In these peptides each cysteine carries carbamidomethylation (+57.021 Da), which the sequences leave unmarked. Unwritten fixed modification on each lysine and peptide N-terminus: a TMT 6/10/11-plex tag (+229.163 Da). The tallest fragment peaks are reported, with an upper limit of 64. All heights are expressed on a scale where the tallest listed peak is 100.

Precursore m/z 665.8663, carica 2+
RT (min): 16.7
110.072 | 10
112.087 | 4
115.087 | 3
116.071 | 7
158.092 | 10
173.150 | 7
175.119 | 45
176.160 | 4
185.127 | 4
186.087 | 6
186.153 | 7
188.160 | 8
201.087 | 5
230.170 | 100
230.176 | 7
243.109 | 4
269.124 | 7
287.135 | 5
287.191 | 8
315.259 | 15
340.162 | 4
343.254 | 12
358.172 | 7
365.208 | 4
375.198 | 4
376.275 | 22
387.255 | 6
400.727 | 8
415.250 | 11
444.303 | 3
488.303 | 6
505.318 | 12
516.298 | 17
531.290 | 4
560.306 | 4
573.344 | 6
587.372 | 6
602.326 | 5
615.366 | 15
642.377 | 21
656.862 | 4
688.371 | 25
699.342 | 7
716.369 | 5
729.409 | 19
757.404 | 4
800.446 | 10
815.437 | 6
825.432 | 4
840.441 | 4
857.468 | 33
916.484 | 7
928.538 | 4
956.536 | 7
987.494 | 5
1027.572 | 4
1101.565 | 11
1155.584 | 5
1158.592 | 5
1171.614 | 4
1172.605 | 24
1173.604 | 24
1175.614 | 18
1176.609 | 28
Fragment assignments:
175.119 y1 +R
375.198 y3 +AE
531.290 y5 +GV
602.326 y6 +A
716.369 y7 +N
815.437 y8 +V
916.484 y9 +T
287.191 b1 +G
415.250 b2 +Q
516.298 b3 +T
615.366 b4 +V
729.409 b5 +N
800.446 b6 +A
857.468 b7 +G
956.536 b8 +V
1027.572 b9 +A
158.092 y1-NH3
287.135 y2-NH3
358.172 y3-NH3
699.342 y7-NH3
840.441 b7-NH3
387.255 a2
488.303 a3
587.372 a4
928.538 a8
656.862 precursor-H2O²⁺
243.109 internal NAG
112.087 R-NH3 immonium
230.170 tag ion
Matches:
#1 GQTVNAGVAER (confident, 99%)
Modified residues: only the fixed ones
Calculated mass: 1329.7204 Da
Error: -1.7 ppm
Precursor neutral mass: 1329.718 Da

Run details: Species sampled: Homo sapiens. The sample: run type: fraction series; material: cells; fraction: 2. The digest was prepared with trypsin. MS/MS on Q Exactive HF, fragmentation by HCD.